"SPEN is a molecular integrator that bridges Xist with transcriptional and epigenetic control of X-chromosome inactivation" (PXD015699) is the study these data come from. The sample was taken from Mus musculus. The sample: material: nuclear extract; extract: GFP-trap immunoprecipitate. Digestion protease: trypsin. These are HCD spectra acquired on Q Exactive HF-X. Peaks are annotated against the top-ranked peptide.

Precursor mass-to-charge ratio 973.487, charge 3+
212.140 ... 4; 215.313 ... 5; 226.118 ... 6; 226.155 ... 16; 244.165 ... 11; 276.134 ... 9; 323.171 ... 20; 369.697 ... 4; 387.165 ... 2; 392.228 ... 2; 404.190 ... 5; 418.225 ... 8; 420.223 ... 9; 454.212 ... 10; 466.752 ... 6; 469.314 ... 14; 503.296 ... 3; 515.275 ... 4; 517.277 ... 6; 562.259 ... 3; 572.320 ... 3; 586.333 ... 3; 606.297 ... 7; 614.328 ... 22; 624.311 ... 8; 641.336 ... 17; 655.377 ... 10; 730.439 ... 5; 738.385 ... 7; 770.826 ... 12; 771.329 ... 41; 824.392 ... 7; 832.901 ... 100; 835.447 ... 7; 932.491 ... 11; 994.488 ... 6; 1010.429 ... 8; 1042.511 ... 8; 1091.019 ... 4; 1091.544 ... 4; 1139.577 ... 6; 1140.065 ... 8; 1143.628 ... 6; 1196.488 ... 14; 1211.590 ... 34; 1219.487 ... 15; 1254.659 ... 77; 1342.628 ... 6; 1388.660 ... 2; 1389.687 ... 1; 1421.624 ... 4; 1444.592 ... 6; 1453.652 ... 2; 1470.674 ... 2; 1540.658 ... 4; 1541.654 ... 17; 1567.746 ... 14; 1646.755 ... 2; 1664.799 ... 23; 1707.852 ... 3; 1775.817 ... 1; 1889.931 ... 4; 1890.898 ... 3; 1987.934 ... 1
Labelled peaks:
244.165: y2 +PK
469.314: y4 +PK
655.377: y6 +GE
1211.590: y12
606.297: y12(2+)
1342.628: y13 +M
1470.674: y14 +Q
1567.746: y15 +P
1664.799: y16 +P
832.901: y16(2+)
1889.931: y18 +PQ
1042.511: y20(2+) +PP
1091.019: y21(2+) +P
1139.577: y22(2+) +P
641.336: b5
738.385: b6 +P
369.697: b6(2+)
835.447: b7 +P
418.225: b7(2+)
932.491: b8 +P
466.752: b8(2+)
515.275: b9(2+) +P
1254.659: b11 +PQ
1707.852: b15
226.155: y2-H2O
1453.652: y14-NH3
824.392: y16-NH3(2+)
1775.817: y17-NH3
624.311: b5-NH3
226.118: internal QP
323.171: internal QPP
420.223: internal QPPP
454.212: internal PPQM
517.277: internal PPPPQ
614.328: internal PPPPPQ
Best match: KQQQQPPPPPQPPQMPEGSADGEPKPK
Est. probability: 0.99
PTMs: none
Intensity explained: 71%
Organism: Mus musculus
Observed mass: 2917.439 Da
Order taken from the database: K1-Q5, P10-Q11, P16-D21, G22-E23, P24-K25, P26-K27